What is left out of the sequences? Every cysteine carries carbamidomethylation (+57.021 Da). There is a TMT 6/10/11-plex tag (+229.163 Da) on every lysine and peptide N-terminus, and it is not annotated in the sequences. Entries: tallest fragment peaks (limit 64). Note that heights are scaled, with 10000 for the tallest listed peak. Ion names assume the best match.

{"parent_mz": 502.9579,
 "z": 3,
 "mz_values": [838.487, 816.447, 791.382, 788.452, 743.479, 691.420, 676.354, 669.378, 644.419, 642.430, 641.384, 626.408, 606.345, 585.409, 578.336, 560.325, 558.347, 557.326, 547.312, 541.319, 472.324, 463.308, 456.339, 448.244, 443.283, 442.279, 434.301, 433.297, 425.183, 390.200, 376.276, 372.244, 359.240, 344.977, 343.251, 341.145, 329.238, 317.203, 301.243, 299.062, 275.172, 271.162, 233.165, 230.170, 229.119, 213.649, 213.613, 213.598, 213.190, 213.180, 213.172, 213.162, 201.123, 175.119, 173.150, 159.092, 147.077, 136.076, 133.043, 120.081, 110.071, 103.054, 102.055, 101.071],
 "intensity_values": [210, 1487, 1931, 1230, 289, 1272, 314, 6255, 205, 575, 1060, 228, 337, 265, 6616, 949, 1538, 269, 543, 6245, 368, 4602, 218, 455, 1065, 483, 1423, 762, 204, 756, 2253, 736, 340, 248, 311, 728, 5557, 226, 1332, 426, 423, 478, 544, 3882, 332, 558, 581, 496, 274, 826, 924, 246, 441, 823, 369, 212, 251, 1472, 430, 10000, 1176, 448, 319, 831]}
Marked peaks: y1 +K = 376.276; y2 +S = 463.308; y3 +D = 578.336; y4 +L = 691.420; y5 +F = 838.487; b1 +V = 329.238; b3 +PD = 541.319; b4 +Q = 669.378; b5 +F = 816.447; y3-H2O = 560.325; a1 = 301.243; a4 = 641.384; a5 = 788.452; int. LD-CO = 201.123; int. LD = 229.119; int. PDQ = 341.145; imm. Q = 101.071; imm. F = 120.081; cleaved tag = 230.170
Peptide matches:
1) VPDQFLDSK, 0.99
PTMs: only the fixed ones
Formula: C63[13C]8H113N13[15N]2O20
Calculated mass: 1505.8495 Da
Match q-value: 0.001
Protein: V-set and immunoglobulin domain-containing protein 10-like (VSIG10L, Q86VR7)
Residues: 62-70
Taxon: Homo sapiens
Measured neutral mass: 1505.852 Da
Stretches of unproven order: P2-D3

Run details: Origin (species): Homo sapiens. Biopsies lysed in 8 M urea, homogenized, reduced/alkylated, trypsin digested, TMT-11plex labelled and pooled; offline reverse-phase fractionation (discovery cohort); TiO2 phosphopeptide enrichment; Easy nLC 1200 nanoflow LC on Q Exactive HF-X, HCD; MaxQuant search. Sample details: material: esophageal biopsy; multiplexed: Barrett's esophagus, paired adjacent normal and non-Barrett's control biopsies. Digestion was done with trypsin. For these measurements the instrument was Q Exactive HF-X. Fragment peaks have been charge-reduced to 1+ wherever their charge could be determined.